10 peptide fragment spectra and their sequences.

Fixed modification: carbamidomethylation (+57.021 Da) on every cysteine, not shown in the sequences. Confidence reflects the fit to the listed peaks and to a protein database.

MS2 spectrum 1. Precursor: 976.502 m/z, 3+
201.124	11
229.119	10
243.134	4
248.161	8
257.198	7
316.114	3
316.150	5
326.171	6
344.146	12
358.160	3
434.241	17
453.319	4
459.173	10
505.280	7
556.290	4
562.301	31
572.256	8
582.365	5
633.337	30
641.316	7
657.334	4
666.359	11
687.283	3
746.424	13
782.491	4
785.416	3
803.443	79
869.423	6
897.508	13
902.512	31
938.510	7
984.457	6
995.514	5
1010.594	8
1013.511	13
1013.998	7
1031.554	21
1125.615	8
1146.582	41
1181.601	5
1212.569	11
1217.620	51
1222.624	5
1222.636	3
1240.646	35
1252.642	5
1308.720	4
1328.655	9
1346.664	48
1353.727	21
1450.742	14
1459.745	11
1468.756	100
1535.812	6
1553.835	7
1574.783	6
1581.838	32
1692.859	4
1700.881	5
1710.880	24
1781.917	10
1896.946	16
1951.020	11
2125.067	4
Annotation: y2 +TK at 248.161, y3 +W at 434.241, y4 +A at 505.280, y5 +G at 562.301, y6 +A at 633.337, y7 +L at 746.424, y8 +G at 803.443, y9 +V at 902.512, y10 +E at 1031.554, y11 +D at 1146.582, y12 +A at 1217.620, y13 +E at 1346.664, y14 +I at 1459.745, y15 +D at 1574.783, b2 +KK at 257.198, b4 +PV at 453.319, b5 +E at 582.365, b8 +SLD at 897.508, b9 +L at 1010.594, b10 +D at 1125.615, b11 +D at 1240.646, b12 +L at 1353.727, b13 +D at 1468.756, b14 +I at 1581.838, b15 +E at 1710.880, b16 +A at 1781.917, b17 +D at 1896.946, b19 +EV at 2125.067, y13-18 at 1328.655, b11-18 at 1222.636, b13-18 at 1450.742, b15-18 at 1692.859, int SL at 201.124, int VE at 229.119, int IE at 243.134, int EAD at 316.114, int VES at 316.150, int PVE at 326.171, int DLD at 344.146, int DIE at 358.160, int DLDD at 459.173, int PVESLD at 641.316
Candidates, best first:
  KKPVESLDLDDLDIEADEVGLAGAWTK, probability 99%
Modifications: none
Chemical formula: C129H207N31O46
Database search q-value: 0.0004
From protein: Electron transfer flavoprotein subunit beta (etfB, A0ABY3ZAW8)

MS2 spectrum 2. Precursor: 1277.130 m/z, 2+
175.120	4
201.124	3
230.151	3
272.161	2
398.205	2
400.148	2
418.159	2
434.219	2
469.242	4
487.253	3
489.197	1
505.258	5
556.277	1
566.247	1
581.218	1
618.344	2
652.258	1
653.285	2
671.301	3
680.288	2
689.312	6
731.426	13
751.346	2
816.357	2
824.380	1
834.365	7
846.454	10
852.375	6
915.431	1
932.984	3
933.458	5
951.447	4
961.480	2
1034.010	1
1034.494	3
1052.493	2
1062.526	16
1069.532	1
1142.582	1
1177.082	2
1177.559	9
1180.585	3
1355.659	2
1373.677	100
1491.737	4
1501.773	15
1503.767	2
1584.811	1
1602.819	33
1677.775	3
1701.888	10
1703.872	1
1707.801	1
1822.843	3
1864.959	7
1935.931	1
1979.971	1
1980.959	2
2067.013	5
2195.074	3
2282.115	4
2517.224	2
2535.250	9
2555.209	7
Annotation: y1 +R at 175.120, y3 +CV at 434.219, y4 +A at 505.258, y5 +I at 618.344, y6 +L at 731.426, y7 +D at 846.454, y8 +D at 961.480, y9 +T at 1062.526, y10 +D at 1177.559, y12 +PV at 1373.677, y13 +K at 1501.773, y14 +T at 1602.819, y15 +V at 1701.888, y16 +Y at 1864.959, y16^2+ at 932.984, y17 +D at 1979.971, y18 +S at 2067.013, y18^2+ at 1034.010, y19^2+ +A at 1069.532, y20 +G at 2195.074, y21 +S at 2282.115, y22^2+ +A at 1177.082, b2 +SL at 201.124, b3 +A at 272.161, b6 +SGA at 487.253, b8 +SD at 689.312, b9 +Y at 852.375, b10 +V at 951.447, b11 +T at 1052.493, b12 +K at 1180.585, b15 +PVD at 1491.737, b17 +TD at 1707.801, b18 +D at 1822.843, b19 +L at 1935.931, y12-18 at 1355.659, y14-18 at 1584.811, b5-18 at 398.205, b6-18 at 469.242, b7-18 at 556.277, b8-18 at 671.301, b9-18 at 834.365, a9 at 824.380, int TK at 230.151, y17 iso1 at 1980.959
Candidates, best first:
  SLASGASDYVTKPVDTDDLIACVR, probability 99%
Modifications: only the fixed ones
Chemical formula: C108H177N29O40S
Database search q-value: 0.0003
From protein: histidine kinase (barA1, A0ABY3YRU7)

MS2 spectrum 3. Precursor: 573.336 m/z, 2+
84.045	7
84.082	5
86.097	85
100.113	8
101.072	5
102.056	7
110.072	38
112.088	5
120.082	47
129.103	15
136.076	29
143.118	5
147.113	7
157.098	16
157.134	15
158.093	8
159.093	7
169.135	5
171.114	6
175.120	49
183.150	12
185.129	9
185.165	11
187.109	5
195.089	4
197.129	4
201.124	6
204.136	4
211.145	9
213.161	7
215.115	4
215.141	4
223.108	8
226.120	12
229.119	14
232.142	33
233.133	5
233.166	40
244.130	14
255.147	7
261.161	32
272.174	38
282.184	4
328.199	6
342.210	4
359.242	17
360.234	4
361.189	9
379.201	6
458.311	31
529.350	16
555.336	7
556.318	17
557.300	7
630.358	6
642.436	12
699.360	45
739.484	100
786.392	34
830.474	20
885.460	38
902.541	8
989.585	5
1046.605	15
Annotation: y1 +R at 175.120, y3 +LA at 359.242, y4 +V at 458.311, y5 +A at 529.350, y6 +L at 642.436, y7 +P at 739.484, y9 +SY at 989.585, y10 +G at 1046.605, b2 +VG at 157.098, b3 +S at 244.130, y1-17 at 158.093, b3-18 at 226.120, a2 at 129.103, int AV-28 at 143.118, int LA-28 at 157.134, int AV at 171.114, int PL-28 at 183.150, int LA at 185.129, int VL-28 at 185.165, int PL at 211.145, int VL at 213.161, int PLA at 282.184, imm. L/I at 86.097, imm. R-17 at 112.088, imm. Y at 136.076
Candidates, best first:
  VGSYPLAVLAR, probability 99%
Modifications: none
Chemical formula: C53H88N14O14
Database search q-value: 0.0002
From protein: Methylthioribose-1-phosphate isomerase (mtnA, A0ABY3Z553)

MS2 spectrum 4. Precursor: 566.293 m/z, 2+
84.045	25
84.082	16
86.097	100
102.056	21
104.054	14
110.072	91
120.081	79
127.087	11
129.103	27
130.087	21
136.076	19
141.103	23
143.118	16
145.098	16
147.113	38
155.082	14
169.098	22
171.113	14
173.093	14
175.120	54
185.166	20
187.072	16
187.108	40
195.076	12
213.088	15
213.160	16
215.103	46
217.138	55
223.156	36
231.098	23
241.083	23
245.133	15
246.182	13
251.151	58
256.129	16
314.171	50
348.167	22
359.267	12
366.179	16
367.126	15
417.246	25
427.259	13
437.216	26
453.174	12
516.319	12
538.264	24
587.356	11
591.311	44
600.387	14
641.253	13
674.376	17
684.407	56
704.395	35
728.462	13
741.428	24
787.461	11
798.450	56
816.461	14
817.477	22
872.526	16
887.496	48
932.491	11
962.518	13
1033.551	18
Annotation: y1 +R at 175.120, y3 +LE at 417.246, y4 +V at 516.319, y5 +A at 587.356, y6 +P at 684.407, y7 +G at 741.428, y8 +G at 798.450, b2 +EG at 187.072, a1 at 102.056, imm. E-18 at 84.045, imm. L/I at 86.097, imm. F at 120.081
Candidates, best first:
  EGFGGPAVLER, probability 99%
Modifications: none
Chemical formula: C50H78N14O16
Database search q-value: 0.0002
From protein: Phosphoserine phosphatase RsbU (rsbU8, A0ABY3YX02)

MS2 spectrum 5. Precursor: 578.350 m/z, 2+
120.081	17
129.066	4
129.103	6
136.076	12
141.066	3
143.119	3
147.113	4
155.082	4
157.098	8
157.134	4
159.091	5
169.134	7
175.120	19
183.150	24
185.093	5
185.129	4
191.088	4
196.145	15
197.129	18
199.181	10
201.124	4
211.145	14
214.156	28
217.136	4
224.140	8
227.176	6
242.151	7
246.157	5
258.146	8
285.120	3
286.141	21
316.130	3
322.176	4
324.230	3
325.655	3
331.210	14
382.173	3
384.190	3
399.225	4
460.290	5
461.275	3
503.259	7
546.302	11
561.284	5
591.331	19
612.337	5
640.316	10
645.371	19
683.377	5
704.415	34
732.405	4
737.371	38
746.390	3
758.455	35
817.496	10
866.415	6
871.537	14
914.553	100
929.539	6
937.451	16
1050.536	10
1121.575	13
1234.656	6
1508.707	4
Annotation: y1 +R at 175.120, y2 +A at 246.157, y4 +LT at 460.290, y5 +M at 591.331, y6 +I at 704.415, y7 +I at 817.496, y8 +P at 914.553, b2 +QL at 242.151, b2-18 at 224.140, b3-17 at 322.176, a2 at 214.156, int LPI at 324.230
Candidates, best first:
  QLPIIMLTAR, probability 99%
Modifications: none
Chemical formula: C52H94N14O13S
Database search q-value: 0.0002
From protein: Transcriptional regulatory protein AfsQ1 (afsQ1, A0ABY3YUP9)

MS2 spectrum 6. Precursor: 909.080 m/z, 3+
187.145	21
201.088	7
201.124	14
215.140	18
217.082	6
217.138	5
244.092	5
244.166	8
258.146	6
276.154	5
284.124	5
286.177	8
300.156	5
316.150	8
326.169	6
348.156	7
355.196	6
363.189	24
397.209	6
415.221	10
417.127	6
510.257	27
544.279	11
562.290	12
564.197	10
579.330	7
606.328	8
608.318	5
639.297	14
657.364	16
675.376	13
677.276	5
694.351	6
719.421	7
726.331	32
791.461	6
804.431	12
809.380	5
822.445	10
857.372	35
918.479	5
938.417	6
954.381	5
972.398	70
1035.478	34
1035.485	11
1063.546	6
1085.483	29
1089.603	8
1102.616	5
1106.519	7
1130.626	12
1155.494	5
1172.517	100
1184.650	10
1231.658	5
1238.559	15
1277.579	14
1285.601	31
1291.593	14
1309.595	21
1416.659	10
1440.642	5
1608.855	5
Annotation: y2 +EK at 276.154, y3 +S at 363.189, y4 +F at 510.257, y5 +E at 639.297, y6 +S at 726.331, y7 +M at 857.372, y8 +D at 972.398, y9 +L at 1085.483, y10 +S at 1172.517, y11 +I at 1285.601, y12 +M at 1416.659, b2 +TL at 215.140, b3 +A at 286.177, b4 +E at 415.221, b5 +F at 562.290, b6 +L at 675.376, b7 +F at 822.445, b11 at 1238.559, b12 +A at 1309.595, b13 +M at 1440.642, y2-18 at 258.146, y8-18 at 954.381, y10-17 at 1155.494, b4-18 at 397.209, b5-18 at 544.279, b6-18 at 657.364, b7-18 at 804.431, b12-18 at 1291.593, a2 at 187.145, int AE at 201.088, int IS at 201.124, int SE at 217.082, int SLD at 316.150, int AEF at 348.156, int GDED at 417.127
Candidates, best first:
  TLAEFLFGDEDAMISLDMSEFSEK, probability 99%
Modifications: none
Chemical formula: C120H181N25O43S2
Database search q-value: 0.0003
From protein: ATP-dependent Clp protease ATP-binding subunit ClpC1 (clpC4, A0ABY3Z1N9)

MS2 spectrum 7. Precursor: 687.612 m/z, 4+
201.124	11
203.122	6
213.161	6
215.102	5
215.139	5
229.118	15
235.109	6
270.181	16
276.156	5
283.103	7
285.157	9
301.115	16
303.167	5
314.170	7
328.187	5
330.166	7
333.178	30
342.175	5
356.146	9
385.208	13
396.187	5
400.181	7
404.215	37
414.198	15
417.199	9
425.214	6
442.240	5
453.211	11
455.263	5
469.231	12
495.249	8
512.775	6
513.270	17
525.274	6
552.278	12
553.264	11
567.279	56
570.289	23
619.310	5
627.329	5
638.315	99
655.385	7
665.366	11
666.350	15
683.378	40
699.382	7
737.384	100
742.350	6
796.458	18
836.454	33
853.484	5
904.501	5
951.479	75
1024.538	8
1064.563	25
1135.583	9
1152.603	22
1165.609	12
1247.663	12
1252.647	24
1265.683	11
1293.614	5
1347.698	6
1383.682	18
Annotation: y2 +EK at 276.156, y3 +G at 333.178, y4 +A at 404.215, y5 +Y at 567.279, y6 +A at 638.315, y7 +V at 737.384, y8 +V at 836.454, y9 +D at 951.479, y10 +L at 1064.563, y11 +T at 1165.609, y12 +S at 1252.647, y13 +M at 1383.682, b2 +LD at 229.118, b4 +GQ at 414.198, b5 +V at 513.270, b6 +G at 570.289, b7 +I at 683.378, b8 +I at 796.458, b9 +G at 853.484, b11 +NG at 1024.538, b13 +AG at 1152.603, b14 +L at 1265.683, b4-18 at 396.187, b6-18 at 552.278, b6-17 at 553.264, b7-18 at 665.366, b7-17 at 666.350, b13-17 at 1135.583, a2 at 201.124, int LV at 213.161, int DV at 215.102, int TL at 215.139, int AY at 235.109, int VGI at 270.181, int GQV at 285.157, int DGQ at 301.115, int DVV at 314.170, int LDV at 328.187, int TLD at 330.166, int GQVG at 342.175, int DVVA at 385.208, int DGQV at 400.181, int STLD at 417.199
Candidates, best first:
  LDGQVGIIGNGAGLVMSTLDVVAYAGEK, probability 99%
Modifications: none
Chemical formula: C120H199N31O40S
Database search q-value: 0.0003
From protein: Succinate--CoA ligase [ADP-forming] subunit beta (sucC, A0ABY3Z1Y8)

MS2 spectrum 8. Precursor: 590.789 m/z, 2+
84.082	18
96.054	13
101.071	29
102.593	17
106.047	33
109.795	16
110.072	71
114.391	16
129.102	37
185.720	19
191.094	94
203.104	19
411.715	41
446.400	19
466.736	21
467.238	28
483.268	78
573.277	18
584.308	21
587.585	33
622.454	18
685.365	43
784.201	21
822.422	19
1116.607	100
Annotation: y5 at 483.268, y7 +TT at 685.365, y8 +H at 822.422, y8^2+ at 411.715, y9-18^2+ at 466.736, a2 at 203.104, imm. Q at 101.071, imm. H at 110.072
Candidates, best first:
  TEQHTTPGPGR, probability 90%
Modifications: none
Chemical formula: C48H77N17O18
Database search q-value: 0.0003
From protein: Precorrin-2 C(20)-methyltransferase (cobI, A0ABY3Z424)

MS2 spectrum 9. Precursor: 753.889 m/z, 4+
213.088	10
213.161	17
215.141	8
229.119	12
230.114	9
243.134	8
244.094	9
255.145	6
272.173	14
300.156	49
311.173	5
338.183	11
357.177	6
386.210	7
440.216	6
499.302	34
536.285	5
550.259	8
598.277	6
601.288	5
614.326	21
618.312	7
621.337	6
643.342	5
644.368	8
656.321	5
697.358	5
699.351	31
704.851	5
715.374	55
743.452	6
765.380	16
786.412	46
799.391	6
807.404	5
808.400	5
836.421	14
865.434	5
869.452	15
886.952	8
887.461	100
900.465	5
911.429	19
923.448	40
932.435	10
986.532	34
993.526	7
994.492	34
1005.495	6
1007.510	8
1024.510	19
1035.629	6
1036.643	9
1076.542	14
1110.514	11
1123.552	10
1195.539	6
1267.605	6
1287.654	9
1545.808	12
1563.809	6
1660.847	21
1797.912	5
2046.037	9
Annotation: y2 +PR at 272.173, y3 +N at 386.210, y4 +L at 499.302, y5 +D at 614.326, y7 +AT at 786.412, y8 +T at 887.461, y9 +V at 986.532, b3 +ALD at 300.156, b8 at 715.374, b17 at 1563.809, b19 +YA at 1797.912, y2-17 at 255.145, y8-18 at 869.452, y16-18 at 1660.847, b8-18 at 697.358, b17-18 at 1545.808, b21-17^2+ at 1005.495, int LD at 229.119, int TQ at 230.114, int DLNP at 440.216
Candidates, best first:
  ALDLGTGSGIQALHASAYATQVTATDLNPR, probability 90%
Modifications: none
Chemical formula: C129H210N38O45
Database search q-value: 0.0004
From protein: Ribosomal RNA small subunit methyltransferase C (rsmC, A0ABY3Z1P8)

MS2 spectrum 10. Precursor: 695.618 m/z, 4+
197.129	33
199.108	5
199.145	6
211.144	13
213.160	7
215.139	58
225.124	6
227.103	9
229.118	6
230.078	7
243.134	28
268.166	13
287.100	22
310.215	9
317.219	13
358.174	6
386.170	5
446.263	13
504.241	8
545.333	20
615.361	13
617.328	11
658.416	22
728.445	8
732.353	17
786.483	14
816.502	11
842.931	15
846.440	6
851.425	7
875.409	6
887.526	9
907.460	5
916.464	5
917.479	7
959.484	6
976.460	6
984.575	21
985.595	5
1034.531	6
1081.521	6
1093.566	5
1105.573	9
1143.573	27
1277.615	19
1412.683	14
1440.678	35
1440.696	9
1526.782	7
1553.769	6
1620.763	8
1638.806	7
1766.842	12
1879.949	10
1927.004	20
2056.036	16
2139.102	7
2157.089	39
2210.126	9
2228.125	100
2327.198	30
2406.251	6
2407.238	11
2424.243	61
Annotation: y3 +GLK at 317.219, y4 +E at 446.263, y5 +V at 545.333, y6 +I at 658.416, y7 +Q at 786.483, y8 +T at 887.526, y9 +P at 984.575, y14^2+ at 842.931, y15^2+ +E at 907.460, y16 +L at 1927.004, y17 +E at 2056.036, y18 +T at 2157.089, y19 +A at 2228.125, y20 +V at 2327.198, y21 +P at 2424.243, y22^3+ +L at 846.440, b2 +EI at 243.134, y18-18 at 2139.102, y19-18 at 2210.126, y19-18^2+ at 1105.573, y21-18 at 2406.251, y21-17 at 2407.238, b2-18 at 225.124, a2 at 215.139, int PV at 197.129, int PT at 199.108, int LP at 211.144, int IV at 213.160, int VE at 229.118, int PVA at 268.166, int LPV at 310.215
Candidates, best first:
  EILPVATELEHRDEYPTQIVEGLK, probability 99%
Modifications: none
Chemical formula: C124H199N31O41
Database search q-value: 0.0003
From protein: Acyl-CoA dehydrogenase (mmgC6, A0ABY3YV87)

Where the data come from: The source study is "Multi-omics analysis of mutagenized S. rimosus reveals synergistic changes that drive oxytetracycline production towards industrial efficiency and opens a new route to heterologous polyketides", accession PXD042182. The material is from Streptomyces rimosus subsp. rimosus. The peptides result from digestion with trypsin. What were the spectra measured on? Q Exactive HF. Peaks come from MaxQuant's processed lists, in which most multiply charged fragments are given as 1+.